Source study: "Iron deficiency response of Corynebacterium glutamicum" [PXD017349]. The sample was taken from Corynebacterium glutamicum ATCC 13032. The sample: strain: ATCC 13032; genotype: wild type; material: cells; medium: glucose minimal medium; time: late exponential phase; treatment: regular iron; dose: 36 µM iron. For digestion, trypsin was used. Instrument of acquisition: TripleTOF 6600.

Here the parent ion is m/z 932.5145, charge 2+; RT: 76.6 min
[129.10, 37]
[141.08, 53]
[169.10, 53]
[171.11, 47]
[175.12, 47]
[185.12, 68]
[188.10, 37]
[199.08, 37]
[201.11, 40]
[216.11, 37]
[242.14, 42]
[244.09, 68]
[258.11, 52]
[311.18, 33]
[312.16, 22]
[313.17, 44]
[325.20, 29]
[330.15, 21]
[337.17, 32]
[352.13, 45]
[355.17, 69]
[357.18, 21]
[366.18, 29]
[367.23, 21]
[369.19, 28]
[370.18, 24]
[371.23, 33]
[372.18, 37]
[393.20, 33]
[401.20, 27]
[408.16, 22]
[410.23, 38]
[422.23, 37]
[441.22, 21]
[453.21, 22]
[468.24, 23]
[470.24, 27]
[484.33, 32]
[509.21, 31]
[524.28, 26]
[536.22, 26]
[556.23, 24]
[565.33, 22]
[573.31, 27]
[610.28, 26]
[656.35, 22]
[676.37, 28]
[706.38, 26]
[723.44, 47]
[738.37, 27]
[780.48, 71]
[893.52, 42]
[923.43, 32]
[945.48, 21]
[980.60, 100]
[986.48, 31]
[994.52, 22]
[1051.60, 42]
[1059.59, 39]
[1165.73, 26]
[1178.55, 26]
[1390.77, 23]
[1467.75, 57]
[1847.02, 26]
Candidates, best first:
1. NTIQDQLASIGPAALPVR, 0.90
Elemental formula: C81H138N24O26
Mass error: -3.7 ppm
Share of listed intensity explained: 17%
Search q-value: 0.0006
From protein: Uncharacterized BCR (Cgl0559, Q8NSV8)
Position in protein: 89-106
Measured neutral mass: 1863.014 Da
Peak identities:
[129.10, 37] ?
[141.08, 53] ?
[169.10, 53] ?
[171.11, 47] ?
[175.12, 47] y1+
[185.12, 68] ?
[188.10, 37] a2+
[199.08, 37] ?
[201.11, 40] ?
[216.11, 37] ?
[242.14, 42] ?
[244.09, 68] ?
[258.11, 52] ?
[311.18, 33] ?
[312.16, 22] ?
[313.17, 44] ?
[325.20, 29] ?
[330.15, 21] ?
[337.17, 32] ?
[352.13, 45] ?
[355.17, 69] ?
[357.18, 21] ?
[366.18, 29] ?
[367.23, 21] ?
[369.19, 28] ?
[370.18, 24] ?
[371.23, 33] y3+
[372.18, 37] ?
[393.20, 33] ?
[401.20, 27] ?
[408.16, 22] ?
[410.23, 38] ?
[422.23, 37] ?
[441.22, 21] ?
[453.21, 22] ?
[468.24, 23] ?
[470.24, 27] ?
[484.33, 32] y4+
[509.21, 31] ?
[524.28, 26] ?
[536.22, 26] ?
[556.23, 24] ?
[565.33, 22] ?
[573.31, 27] ?
[610.28, 26] ?
[656.35, 22] ?
[676.37, 28] ?
[706.38, 26] ?
[723.44, 47] y7+
[738.37, 27] ?
[780.48, 71] y8+
[893.52, 42] ?
[923.43, 32] ?
[945.48, 21] ?
[980.60, 100] y10+
[986.48, 31] ?
[994.52, 22] ?
[1051.60, 42] ?
[1059.59, 39] ?
[1165.73, 26] ?
[1178.55, 26] ?
[1390.77, 23] y14-NH3+
[1467.75, 57] ?
[1847.02, 26] ?